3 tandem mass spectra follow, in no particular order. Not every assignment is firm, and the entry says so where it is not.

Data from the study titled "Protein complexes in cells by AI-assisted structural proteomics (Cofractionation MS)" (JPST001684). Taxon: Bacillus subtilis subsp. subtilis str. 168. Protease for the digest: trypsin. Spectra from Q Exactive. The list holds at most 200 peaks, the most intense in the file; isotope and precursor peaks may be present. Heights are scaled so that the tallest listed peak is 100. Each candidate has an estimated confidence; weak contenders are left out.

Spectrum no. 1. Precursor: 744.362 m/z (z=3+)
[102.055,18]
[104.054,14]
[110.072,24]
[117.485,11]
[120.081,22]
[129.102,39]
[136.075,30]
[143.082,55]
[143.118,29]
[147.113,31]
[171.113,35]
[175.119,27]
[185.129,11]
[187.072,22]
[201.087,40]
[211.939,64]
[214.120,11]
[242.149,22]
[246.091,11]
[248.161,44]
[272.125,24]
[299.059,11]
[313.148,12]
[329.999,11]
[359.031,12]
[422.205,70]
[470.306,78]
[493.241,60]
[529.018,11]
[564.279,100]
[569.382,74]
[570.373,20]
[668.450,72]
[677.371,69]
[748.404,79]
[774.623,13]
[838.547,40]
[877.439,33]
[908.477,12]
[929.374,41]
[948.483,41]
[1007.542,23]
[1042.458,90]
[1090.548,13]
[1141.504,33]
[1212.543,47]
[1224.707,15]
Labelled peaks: y_1 +K at 147.113, y_2 +T at 248.161, y_3 +C[+71.0371] at 422.205, y_4 +A at 493.241, y_5 +A at 564.279, y_6 +I at 677.371, y_7 +A at 748.404, y_8 +E at 877.439, y_9 +A at 948.483, y_11 +AA at 1090.548, b_8 at 929.374, b_9 +L at 1042.458, b_10 +V at 1141.504, b_11 +A at 1212.543, y_1-H2O at 129.102, AA internal at 143.082, VA-CO internal at 143.118, VA internal at 171.113, AI internal at 185.129, AE internal at 201.087, AAA internal at 214.120, VAA internal at 242.149, AC[+71.0371] internal at 246.091, AAE internal at 272.125, imm E at 102.055, imm M at 104.054, imm H at 110.072
Match: STEIN[+0.9840]HDMLVAAAEAIAAC[+71.0371]TK [80%]
Observed mass: 2230.064 Da

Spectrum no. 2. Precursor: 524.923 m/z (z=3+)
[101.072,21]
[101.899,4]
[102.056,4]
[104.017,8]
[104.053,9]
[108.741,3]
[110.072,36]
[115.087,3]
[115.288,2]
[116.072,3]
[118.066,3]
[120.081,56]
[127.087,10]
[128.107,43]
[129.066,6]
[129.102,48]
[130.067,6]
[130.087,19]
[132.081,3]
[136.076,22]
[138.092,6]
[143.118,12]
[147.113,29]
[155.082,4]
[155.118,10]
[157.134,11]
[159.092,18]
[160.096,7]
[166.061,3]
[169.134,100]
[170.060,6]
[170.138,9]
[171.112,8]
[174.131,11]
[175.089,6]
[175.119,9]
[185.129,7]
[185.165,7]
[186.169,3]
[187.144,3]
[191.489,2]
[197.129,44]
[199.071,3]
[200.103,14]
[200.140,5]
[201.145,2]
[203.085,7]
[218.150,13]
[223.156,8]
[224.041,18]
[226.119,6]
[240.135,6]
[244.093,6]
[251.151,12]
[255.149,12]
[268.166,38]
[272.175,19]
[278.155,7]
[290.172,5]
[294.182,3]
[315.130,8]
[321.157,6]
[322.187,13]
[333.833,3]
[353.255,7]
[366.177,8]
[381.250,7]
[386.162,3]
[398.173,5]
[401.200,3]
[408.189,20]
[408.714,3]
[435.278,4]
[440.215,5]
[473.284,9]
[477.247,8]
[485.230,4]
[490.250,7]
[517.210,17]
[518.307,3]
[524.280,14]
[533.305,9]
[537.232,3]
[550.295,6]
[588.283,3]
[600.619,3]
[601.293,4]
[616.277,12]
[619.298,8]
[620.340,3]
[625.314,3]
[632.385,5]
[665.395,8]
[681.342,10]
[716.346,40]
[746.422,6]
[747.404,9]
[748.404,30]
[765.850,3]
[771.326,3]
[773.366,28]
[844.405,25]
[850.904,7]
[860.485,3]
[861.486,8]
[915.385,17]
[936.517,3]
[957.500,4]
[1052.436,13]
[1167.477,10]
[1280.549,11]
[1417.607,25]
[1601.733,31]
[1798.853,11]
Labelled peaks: y_1 +K at 147.113, y_2 +E[+14.0157] at 290.172, y_4 +AE at 490.250, y_5 +E at 619.298, y_6 +P at 716.346, y_7 +G at 773.366, y_8 +A at 844.405, y_9 +L at 957.500, b_2 +MA at 203.085, b_5 +AQD at 517.210, b_6 +V at 616.277, y_1-H2O at 129.102, y_1-NH3 at 130.087, y_3-H2O at 401.200, a_2 at 175.089, a_6 at 588.283, imm Q at 101.072, imm E at 102.056, imm M at 104.053
Match: MAAQDVLAGPEAEE[+14.0157]K [85%]
Calculated mass: 1571.7501 Da; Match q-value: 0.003; Protein match: 6-phosphogluconate dehydrogenase, NAD(+)-dependent, decarboxylating (gntZ, P12013); Observed mass: 1571.747 Da; Order not shown by the fragments: M1-A2, A3-D5, A12-E13

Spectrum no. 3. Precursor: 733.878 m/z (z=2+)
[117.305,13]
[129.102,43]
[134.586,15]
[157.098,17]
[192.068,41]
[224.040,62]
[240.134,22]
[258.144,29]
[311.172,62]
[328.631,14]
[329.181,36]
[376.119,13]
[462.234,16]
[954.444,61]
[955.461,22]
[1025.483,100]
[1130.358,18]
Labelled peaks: y_4 at 462.234, y_8 at 954.444, y_9 +A at 1025.483, b_2 +GV at 157.098, b_3 +T at 258.144, b_4 +A at 329.181, b_3-H2O at 240.134, b_4-H2O at 311.172, a_2 at 129.102
Match: GVTAIAYETVSE[+14.0157]GR [35%]
Observed mass: 1465.741 Da